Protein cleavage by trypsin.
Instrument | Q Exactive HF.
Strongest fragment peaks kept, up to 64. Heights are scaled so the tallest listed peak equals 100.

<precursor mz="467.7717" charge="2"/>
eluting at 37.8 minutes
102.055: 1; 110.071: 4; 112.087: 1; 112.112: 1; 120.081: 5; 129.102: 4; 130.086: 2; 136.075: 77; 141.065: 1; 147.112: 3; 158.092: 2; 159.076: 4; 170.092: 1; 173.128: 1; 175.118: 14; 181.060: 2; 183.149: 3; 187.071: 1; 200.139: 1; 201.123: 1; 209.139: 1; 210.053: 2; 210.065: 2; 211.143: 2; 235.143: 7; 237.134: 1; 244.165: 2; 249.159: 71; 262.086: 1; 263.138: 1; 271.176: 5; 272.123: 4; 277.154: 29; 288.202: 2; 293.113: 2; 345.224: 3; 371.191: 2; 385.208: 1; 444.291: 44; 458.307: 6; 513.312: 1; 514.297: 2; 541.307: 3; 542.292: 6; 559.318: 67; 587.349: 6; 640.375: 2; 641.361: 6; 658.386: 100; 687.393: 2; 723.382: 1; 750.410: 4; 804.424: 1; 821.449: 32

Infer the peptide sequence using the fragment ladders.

A neutral mass of 933.529 Da follows from the precursor at m/z 467.7717 with charge 2+.

Here is the y series, read from the C-terminus and starting from water plus a proton (19.018):
y1 175.118: +156.100 = R
y2 288.202: +113.084 = L/I
y ion 444.291: +156.089 = a gap consistent with R, or G + V
y ion 559.318: +115.027 = maybe D
y ion 658.386: +99.068 = V
y ion 821.449: +163.063 = Y
Gap from the last y ion to MH+: 113.09 = L/I

The steps fix LYV<gap 115.027><gap 156.089>LR, where a mass stands for residues that they leave open. Each L may be isoleucine.

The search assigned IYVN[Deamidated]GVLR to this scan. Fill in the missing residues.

- N[Deamidated]: calculated 115.027, observed 115.027
- GV: calculated 156.090, observed 156.089
The peptide's calculated mass is 933.528 Da.

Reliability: confident
What each peak is: 175.118 y1+, 288.202 y2+, 444.291 y4+, 559.318 y5+, 658.386 y6+, 821.449 y7+, 277.154 b2+, 158.092 y1-NH3+, 271.176 y2-NH3+, 542.292 y5-NH3+, 641.361 y6-NH3+, 804.424 y7-NH3+, 249.159 a2+, 235.143 int YV-CO, 263.138 int YV, 272.123 int VN[Deamidated]G, 371.191 int VN[Deamidated]GV, 385.208 int N[Deamidated]GVL, 112.087 immonium R-NH3, 136.075 immonium Y